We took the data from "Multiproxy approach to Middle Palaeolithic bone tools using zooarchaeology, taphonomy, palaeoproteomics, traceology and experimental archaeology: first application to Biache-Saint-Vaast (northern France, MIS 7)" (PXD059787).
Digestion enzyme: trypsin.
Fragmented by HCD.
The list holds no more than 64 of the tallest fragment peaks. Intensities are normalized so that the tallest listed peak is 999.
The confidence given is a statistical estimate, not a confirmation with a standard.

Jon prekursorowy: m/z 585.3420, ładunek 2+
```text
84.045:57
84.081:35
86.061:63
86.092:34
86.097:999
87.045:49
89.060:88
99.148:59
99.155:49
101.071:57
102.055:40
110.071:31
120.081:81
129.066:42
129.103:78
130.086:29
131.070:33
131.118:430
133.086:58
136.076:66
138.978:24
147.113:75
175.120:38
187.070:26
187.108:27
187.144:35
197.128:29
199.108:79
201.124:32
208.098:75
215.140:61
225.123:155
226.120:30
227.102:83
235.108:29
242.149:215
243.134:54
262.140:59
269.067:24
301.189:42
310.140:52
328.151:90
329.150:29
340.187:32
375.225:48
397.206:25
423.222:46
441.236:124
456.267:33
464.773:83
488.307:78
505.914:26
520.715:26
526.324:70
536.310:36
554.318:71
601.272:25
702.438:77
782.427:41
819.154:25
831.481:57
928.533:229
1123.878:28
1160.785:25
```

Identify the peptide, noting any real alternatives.
LQPETLLLDK
ID confidence: 99%

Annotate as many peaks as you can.
147.113 y_1; 262.140 y_2; 375.225 y_3; 488.307 y_4; 702.438 y_6; 831.481 y_7; 928.533 y_8; 464.773 y_8^2; 242.149 b_2; 129.103 y_1-H2O; 130.086 y_1-NH3; 225.123 b_2-NH3; 187.144 int TL-CO; 197.128 int TL-H2O; 199.108 int PE-CO; 215.140 int TL; 226.120 int QP; 227.102 int PE; 310.140 int PET-H2O; 328.151 int PET; 441.236 int PETL; 554.318 int PETLL; 84.045 immonium E-H2O; 84.081 immonium K-NH3; 86.097 immonium L/I; 101.071 immonium Q; 102.055 immonium E

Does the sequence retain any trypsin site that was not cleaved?
Zero missed sites.

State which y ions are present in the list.
y1, y2, y3, y4, y6, y7 and y8.

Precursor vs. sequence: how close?
Taking 585.3424 as the calculated m/z, the error equals -0.8 ppm.

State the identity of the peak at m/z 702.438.
Peak at m/z 702.438, assigned y_6: the last 6 residues (TLLLDK), charge 1+.